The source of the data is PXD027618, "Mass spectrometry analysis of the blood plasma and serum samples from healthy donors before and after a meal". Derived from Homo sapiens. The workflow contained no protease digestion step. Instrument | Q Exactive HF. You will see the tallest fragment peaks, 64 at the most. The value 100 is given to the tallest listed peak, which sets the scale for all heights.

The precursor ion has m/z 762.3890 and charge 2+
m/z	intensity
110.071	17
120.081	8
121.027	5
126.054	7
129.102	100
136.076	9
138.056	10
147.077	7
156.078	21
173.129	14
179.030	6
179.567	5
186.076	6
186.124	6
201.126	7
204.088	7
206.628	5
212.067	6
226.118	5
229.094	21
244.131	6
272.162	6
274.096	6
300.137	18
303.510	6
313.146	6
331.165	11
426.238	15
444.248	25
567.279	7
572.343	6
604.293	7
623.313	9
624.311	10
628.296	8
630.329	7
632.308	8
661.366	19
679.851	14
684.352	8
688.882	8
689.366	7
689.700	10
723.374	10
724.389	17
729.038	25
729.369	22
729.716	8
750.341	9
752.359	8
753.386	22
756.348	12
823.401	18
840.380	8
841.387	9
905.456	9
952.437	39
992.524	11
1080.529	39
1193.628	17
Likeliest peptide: SDKLKEAETRAEF
Match probability: 0.99
Runners-up: none in contention
Monoisotopic mass: 1522.7627 Da; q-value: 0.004; Residues whose order the peaks leave open: S1-D2, T9-E12
Peak annotations: y9 (1080.529) | y8 (952.437) | b4 (444.248) | precursor-H2O(2+) (753.386) | y11(2+) (661.366) | y7 (823.401) | y10 (1193.628) | b4-H2O (426.238) | b12(2+) (679.851) | b3 (331.165) | y5 (623.313) | Imm-F (120.081) | y6 (752.359) | b6-NH3 (684.352) | b5 (572.343) | b3-H2O (313.146)